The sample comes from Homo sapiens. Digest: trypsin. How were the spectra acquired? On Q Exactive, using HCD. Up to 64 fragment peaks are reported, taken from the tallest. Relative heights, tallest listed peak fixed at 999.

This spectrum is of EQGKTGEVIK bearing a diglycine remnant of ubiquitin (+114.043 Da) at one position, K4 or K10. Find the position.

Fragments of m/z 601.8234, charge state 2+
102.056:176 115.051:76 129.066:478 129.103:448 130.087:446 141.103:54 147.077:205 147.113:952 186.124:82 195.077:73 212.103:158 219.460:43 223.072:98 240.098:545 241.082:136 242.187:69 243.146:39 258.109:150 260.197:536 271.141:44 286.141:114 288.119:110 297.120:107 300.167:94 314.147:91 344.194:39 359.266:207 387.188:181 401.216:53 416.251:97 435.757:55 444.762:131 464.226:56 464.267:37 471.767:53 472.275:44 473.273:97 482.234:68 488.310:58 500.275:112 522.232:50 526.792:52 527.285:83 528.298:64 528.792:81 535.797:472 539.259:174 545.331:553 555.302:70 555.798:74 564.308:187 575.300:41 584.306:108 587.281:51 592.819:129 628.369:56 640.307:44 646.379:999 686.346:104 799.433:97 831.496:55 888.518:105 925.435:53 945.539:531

Placement on K4 fits y1 at 147.113, y5 at 545.331 and y6 at 646.379; placement on K10 does not. Modified at K4: EQGK[GG]TGEVIK.

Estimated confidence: 99%
Ions assigned: 147.113 is y1 +K, 260.197 is y2 +I, 359.266 is y3 +V, 488.310 is y4 +E, 545.331 is y5 +G, 646.379 is y6 +T, 888.518 is y7 +K[GG], 444.762 is y7++, 945.539 is y8 +G, 473.273 is y8++, 258.109 is b2 +EQ, 129.103 is y1-H2O, 130.087 is y1-NH3, 242.187 is y2-H2O, 628.369 is y6-H2O, 435.757 is y7-H2O++, 464.267 is y8-H2O++, 528.792 is y9-NH3++, 240.098 is b2-H2O, 241.082 is b2-NH3, 297.120 is b3-H2O, 539.259 is b4-H2O, 640.307 is b5-H2O, 925.435 is b8-H2O, 102.056 is a1, 592.819 is p-H2O++, 286.141 is int. GEV, 288.119 is int. TGE, 300.167 is int. GK[GG], 344.194 is int. K[GG]T, 387.188 is int. TGEV, 401.216 is int. GK[GG]T